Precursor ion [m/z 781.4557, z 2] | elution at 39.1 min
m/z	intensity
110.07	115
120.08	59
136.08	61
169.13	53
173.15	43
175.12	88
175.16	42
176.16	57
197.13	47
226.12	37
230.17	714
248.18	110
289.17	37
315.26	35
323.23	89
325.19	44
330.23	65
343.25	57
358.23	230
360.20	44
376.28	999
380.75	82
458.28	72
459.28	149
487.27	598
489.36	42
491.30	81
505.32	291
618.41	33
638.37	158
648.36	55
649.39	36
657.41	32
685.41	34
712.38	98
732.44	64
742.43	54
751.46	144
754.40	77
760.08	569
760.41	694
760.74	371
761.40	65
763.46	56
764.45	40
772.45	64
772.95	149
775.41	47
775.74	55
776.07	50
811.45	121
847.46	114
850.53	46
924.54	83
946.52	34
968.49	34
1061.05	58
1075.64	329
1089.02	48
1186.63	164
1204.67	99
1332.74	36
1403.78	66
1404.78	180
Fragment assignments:
y1: 376.28
tag ion: 230.17
b2: 487.27
y7: 1075.64
b1: 358.23
b8: 1186.63
y3: 638.37
a2: 459.28
p-NH3^2+: 772.95
y4: 751.46
b5: 811.45
y8: 1204.67
b4: 712.38
b6: 924.54
y2: 491.30
a1: 330.23
p-H2O^2+: 772.45
Imm-F: 120.08
y5: 850.53
int(PQV): 325.19
int(PQ): 226.12
Putative peptide: [+229.1629]-QEPQVIFDK[+229.1629]
ID confidence: firm, 99%
Mass error: +3.3 ppm
Share of listed intensity explained: 51%
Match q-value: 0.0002
Source protein: Solute carrier family 38 member 10 (Slc38a10, E9PT23)
Residues: 949-957
Species: Rattus norvegicus
Precursor neutral mass: 1560.897 Da

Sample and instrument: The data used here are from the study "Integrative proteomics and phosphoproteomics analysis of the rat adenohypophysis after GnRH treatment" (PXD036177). The sample was taken from Rattus norvegicus. Adenohypophysis lysed in 8 M urea, reduced, alkylated, trypsin digested, TMT labelled, high-pH reverse-phase fractionated, IMAC phosphopeptide enrichment; EASY-nLC 1200 nanoLC coupled to Q Exactive HF-X, DDA, MaxQuant. Sample details: material: adenohypophysis; multiplexed conditions: negative control and GnRH (gonadorelin) treated. Cleaved with trypsin. How were the ions fragmented? By HCD.